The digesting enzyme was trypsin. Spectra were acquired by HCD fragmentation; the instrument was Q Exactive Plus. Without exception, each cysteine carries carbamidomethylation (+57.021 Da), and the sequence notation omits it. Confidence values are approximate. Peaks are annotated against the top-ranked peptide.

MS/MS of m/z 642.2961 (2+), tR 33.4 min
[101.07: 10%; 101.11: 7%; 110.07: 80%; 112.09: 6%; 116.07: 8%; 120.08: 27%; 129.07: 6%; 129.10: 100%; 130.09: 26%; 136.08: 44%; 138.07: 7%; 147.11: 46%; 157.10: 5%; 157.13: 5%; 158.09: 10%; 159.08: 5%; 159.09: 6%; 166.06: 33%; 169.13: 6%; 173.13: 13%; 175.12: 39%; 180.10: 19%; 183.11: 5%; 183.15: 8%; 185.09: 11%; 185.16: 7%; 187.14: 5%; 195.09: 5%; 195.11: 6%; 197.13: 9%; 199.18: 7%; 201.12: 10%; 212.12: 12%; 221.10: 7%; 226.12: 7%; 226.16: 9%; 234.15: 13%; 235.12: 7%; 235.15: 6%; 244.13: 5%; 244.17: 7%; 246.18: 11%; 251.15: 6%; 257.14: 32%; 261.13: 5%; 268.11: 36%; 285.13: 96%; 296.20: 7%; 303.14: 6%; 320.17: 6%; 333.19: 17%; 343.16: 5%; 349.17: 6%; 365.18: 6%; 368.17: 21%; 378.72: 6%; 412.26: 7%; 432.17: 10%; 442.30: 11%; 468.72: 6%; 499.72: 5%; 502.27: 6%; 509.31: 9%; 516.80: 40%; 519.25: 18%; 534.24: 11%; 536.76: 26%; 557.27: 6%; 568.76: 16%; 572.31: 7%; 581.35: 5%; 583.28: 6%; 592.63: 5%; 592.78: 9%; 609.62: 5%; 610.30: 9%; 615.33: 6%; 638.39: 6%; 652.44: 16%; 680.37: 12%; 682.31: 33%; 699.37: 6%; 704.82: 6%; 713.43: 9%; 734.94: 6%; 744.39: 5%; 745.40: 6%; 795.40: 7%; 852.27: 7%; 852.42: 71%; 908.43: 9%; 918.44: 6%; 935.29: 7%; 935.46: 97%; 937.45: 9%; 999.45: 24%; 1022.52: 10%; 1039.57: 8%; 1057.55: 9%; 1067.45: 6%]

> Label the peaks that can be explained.
y1 +R (175.12) | y3 +TG (333.19) | y5 +GE (519.25) | y6 +Y (682.31) | y7 +L (795.40) | y8 +G (852.42) | y9 +M[Oxidation] (999.45) | y10++ +H (568.76) | b2 +FH (285.13) | b3 +M[Oxidation] (432.17) | y1-NH3 (158.09) | y9-CH4SO (935.46) | y10-CH4SO++ (536.76) | b3-CH4SO (368.17) | a2 (257.14) | prec-CH4SO++ (610.30) | imm. H (110.07) | imm. R-NH3 (112.09) | imm. F (120.08) | imm. Y (136.08)

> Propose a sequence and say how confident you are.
{"FHM[Oxidation]GLYGETGR": "very high"}

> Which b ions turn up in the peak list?
b2 and b3.

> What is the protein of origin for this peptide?
Testis-expressed protein 264 (TEX264, Q9Y6I9), residues 52 to 62.

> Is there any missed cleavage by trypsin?
Count: 0.

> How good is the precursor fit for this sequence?
The calculated m/z is 642.2955, so the error is +0.9 ppm.